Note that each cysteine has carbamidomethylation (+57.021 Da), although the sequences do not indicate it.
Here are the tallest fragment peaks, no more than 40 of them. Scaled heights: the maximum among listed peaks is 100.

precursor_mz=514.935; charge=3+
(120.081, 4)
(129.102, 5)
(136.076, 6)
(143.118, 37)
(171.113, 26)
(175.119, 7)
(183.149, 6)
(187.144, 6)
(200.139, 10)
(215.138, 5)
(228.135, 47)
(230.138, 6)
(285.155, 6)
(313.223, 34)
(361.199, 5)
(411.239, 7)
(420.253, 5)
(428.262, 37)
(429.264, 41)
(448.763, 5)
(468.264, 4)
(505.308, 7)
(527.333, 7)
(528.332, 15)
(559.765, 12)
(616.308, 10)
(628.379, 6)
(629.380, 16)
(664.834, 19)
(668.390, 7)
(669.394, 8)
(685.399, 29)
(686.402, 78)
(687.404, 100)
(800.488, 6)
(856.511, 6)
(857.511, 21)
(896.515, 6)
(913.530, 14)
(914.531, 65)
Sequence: LTPIVDREEEWR [0.90]
Elemental formula: C68H107N19O22; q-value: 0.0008; Protein match: Uncharacterized protein (Esi_0000_0239, D8LB46); Neutral mass: 1541.783 Da
Peak assignments: y10^2 (664.834), y8^2 (559.765), y9^2 (616.308), y1 (175.119), a2 (187.144), y2 (361.199), b2 (215.138)

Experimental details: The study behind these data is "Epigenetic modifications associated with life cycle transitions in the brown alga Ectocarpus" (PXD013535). organism=Ectocarpus siliculosus. The digesting enzyme was trypsin. How were the spectra acquired? On Q Exactive HF-X, using HCD.